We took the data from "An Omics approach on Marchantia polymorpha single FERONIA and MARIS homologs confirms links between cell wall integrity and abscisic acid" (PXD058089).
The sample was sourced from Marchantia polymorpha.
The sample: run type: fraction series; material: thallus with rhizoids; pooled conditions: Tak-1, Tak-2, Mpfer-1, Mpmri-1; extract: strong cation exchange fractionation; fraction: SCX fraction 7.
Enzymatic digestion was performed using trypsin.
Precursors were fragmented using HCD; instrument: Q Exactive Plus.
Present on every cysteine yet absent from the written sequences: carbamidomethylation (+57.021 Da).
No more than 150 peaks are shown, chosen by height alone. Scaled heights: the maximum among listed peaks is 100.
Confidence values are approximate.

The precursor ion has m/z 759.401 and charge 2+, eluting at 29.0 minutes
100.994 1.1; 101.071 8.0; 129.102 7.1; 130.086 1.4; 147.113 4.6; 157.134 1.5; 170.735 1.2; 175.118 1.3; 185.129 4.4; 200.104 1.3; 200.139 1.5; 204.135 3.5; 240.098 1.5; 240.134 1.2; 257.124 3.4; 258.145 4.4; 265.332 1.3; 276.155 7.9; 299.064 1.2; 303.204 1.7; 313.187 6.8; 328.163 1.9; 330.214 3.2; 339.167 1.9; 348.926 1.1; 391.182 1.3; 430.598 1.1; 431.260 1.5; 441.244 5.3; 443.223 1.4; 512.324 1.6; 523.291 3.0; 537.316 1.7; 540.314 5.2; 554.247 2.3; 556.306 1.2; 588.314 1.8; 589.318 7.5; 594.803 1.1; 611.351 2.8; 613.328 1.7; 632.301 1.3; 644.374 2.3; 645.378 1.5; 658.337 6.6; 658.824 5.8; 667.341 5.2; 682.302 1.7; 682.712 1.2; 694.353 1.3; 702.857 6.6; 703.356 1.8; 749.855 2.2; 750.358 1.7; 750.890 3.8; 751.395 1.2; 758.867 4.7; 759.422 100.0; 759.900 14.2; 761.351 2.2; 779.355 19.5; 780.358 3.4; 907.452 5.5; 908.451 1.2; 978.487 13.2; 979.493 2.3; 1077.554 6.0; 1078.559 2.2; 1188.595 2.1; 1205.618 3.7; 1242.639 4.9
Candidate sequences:
1. LAQQVAKPQYDEK	secure, 99%
Explained intensity: 51%
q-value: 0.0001
Peak identities:
147.113: y1
276.155: y2
391.182: y3
554.247: y4
682.302: y5
779.355: y6
907.452: y7
978.487: y8
1077.554: y9
1205.618: y10
667.341: y11++
702.857: y12++
185.129: b2
313.187: b3
441.244: b4
540.314: b5
611.351: b6
1242.639: b11
129.102: y1-H2O
130.086: y1-NH3
258.145: y2-H2O
761.351: y6-H2O
1188.595: y10-NH3
594.803: y10-NH3++
658.337: y11-H2O++
658.824: y11-NH3++
694.353: y12-NH3++
523.291: b5-NH3
157.134: a2
750.890: precursor-NH3++
200.104: int(AQ)
200.139: int(AK)
257.124: int(QQ)
328.163: int(AQQ)
101.071: imm Q
703.356: y12++ iso1
751.395: precursor-NH3++ iso1
780.358: y6 iso1
908.451: y7 iso1
979.493: y8 iso1
1078.559: y9 iso1